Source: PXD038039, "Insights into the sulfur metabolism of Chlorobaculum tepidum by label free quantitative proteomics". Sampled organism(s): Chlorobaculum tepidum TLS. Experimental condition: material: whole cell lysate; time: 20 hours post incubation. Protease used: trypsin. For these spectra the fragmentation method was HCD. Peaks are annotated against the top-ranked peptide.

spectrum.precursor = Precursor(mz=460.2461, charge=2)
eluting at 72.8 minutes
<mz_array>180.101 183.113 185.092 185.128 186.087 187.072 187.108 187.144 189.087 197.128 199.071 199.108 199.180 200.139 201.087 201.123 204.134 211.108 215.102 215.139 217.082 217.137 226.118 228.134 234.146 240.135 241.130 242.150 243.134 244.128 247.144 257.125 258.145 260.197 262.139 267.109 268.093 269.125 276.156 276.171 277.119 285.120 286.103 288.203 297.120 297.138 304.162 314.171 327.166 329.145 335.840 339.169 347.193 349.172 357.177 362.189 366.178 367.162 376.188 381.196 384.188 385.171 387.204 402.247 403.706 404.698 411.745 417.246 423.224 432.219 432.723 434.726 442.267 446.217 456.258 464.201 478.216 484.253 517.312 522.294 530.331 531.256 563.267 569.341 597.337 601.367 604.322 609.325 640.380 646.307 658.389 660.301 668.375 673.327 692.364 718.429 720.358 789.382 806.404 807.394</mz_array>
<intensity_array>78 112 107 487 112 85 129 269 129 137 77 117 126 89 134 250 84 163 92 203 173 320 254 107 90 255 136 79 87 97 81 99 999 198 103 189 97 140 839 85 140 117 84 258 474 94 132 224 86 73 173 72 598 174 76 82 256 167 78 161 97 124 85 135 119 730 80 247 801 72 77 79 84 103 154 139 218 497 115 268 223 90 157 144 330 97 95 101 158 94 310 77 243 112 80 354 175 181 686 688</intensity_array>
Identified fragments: 276.156 [y2 +EK], 423.224 [y3 +F], 522.294 [y4 +V], 609.325 [y5 +S], 692.364 [y6 +T[Dehydrated]], 806.404 [y7 +N], 403.706 [y7^2], 228.134 [b2 +IN], 258.145 [y2-H2O], 789.382 [y7-NH3], 211.108 [b2-NH3], 200.139 [a2], 267.109 [internal NT[Dehydrated]S-H2O], 285.120 [internal NT[Dehydrated]S], 376.188 [internal VFE], 384.188 [internal NT[Dehydrated]SV]
Suggested sequence: INT[Dehydrated]SVFEK, 85%
Modifications: dehydration on T3; Formula: C42H66N10O13; Mass error: -3.7 ppm; Matched intensity: 25%; Bond coverage: 6 of 7; Precursor neutral mass: 918.478 Da; Order not fixed by the main ion series: E7-K8